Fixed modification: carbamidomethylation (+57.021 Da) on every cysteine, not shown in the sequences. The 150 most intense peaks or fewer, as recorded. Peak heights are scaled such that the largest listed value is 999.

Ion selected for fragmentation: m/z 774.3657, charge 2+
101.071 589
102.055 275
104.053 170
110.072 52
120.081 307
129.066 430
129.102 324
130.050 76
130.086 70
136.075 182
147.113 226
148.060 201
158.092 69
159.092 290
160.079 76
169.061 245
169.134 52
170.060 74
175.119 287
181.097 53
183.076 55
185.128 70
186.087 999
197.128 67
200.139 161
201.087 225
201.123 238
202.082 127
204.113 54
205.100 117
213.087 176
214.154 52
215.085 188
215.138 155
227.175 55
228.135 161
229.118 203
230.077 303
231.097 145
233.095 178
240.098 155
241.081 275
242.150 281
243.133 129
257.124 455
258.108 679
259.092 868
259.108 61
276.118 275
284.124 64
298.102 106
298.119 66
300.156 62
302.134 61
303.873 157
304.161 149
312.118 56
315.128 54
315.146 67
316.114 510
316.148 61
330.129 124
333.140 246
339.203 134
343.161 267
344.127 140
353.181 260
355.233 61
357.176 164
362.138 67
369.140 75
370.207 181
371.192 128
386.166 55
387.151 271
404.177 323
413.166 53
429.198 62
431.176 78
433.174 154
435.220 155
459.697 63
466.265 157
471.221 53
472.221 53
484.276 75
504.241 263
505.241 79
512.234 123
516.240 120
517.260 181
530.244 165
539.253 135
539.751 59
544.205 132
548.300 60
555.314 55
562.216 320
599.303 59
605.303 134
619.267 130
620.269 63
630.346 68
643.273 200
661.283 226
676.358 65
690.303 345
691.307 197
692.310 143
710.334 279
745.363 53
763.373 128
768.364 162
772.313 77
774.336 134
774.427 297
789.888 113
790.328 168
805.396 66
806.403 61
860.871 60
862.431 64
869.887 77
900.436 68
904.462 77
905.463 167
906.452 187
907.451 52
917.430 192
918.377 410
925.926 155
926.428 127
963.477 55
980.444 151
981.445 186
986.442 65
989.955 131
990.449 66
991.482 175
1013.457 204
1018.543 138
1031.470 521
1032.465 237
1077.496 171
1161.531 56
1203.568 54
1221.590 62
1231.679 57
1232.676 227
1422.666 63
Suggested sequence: MTEAEVEQLLAGQE
Estimated probability: 0.99
Close rivals: none found
Modified residues: none
Formula: C64H106N16O26S
Cleavages seen: 12 of 13
Organism: Homo sapiens
Observed mass: 1546.717 Da
Cleavage: one end was not made by the enzyme
Interpreted peaks: 148.060 y1 | 276.118 y2 | 333.140 y3 | 404.177 y4 | 517.260 y5 | 630.346 y6 | 233.095 b2 | 362.138 b3 | 433.174 b4 | 562.216 b5 | 661.283 b6 | 790.328 b7 | 918.377 b8 | 1031.470 b9 | 130.050 y1-H2O | 258.108 y2-H2O | 259.092 y2-NH3 | 315.128 y3-H2O | 316.114 y3-NH3 | 386.166 y4-H2O | 387.151 y4-NH3 | 215.085 b2-H2O | 344.127 b3-H2O | 544.205 b5-H2O | 643.273 b6-H2O | 772.313 b7-H2O | 1013.457 b9-H2O | 205.100 a2 | 242.150 internal LAG | 257.124 internal AGQ | 284.124 internal TEA-H2O | 300.156 internal AEV | 302.134 internal TEA | 312.118 internal EAE-H2O | 330.129 internal EAE | 353.181 internal EQL-H2O | 355.233 internal QLL | 357.176 internal VEQ | 370.207 internal LAGQ | 371.192 internal EQL | 429.198 internal EAEV | 431.176 internal TEAE | 484.276 internal EQLL | 101.071 immonium Q | 102.055 immonium E | 104.053 immonium M | 1032.465 b9 13C

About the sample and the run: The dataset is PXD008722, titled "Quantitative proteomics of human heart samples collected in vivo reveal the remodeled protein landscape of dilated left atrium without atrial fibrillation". Sample source (organism): Homo sapiens. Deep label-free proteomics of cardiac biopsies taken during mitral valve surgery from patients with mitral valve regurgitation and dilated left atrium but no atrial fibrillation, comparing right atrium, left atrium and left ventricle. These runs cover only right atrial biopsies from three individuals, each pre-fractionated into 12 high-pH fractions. Sample details: material: right atrium biopsy; clinical group: mitral valve regurgitation; fraction: 9. Protein digestion was performed with trypsin. Instrument used: Q Exactive. Fragmentation used: HCD.